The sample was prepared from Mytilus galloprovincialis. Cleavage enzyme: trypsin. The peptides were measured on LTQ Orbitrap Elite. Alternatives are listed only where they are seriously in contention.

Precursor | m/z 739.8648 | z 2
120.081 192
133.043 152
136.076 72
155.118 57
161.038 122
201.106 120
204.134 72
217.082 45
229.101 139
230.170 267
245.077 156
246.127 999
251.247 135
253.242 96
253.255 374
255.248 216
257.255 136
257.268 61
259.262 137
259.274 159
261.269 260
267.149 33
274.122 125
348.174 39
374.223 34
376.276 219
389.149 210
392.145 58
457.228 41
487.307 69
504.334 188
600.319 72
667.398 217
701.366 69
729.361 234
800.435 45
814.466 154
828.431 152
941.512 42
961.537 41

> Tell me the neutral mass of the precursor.
1477.715 Da; that is (m/z − 1.00728) times 2.

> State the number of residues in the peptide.
9 amino acid residues.

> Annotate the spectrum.
376.276 -> y1 +K[TMT6plex]; 504.334 -> y2 +Q; 667.398 -> y3 +Y; 814.466 -> y4 +F; 961.537 -> y5 +F; 274.122 -> b2 +C[Carbamidomethyl]I; 389.149 -> b3 +D; 487.307 -> y2-NH3; 133.043 -> a1; 246.127 -> a2; 217.082 -> int DE-CO; 245.077 -> int DE; 392.145 -> int DEF; 120.081 -> immonium F; 136.076 -> immonium Y; 230.170 -> tag ion

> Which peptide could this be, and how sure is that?
C[Carbamidomethyl]IDEFFYQK[TMT6plex]
Confidence: confident

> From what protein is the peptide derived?
Uncharacterized protein (MGAL_10B079475, A0A8B6GZT6), residues 45 to 53.

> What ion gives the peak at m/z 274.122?
The peak at m/z 274.122 is the ion b2, which here means the first 2 residues (CI), charge 1+.

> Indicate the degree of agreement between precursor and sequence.
Against the calculated m/z of 739.8630, the error is +2.4 ppm.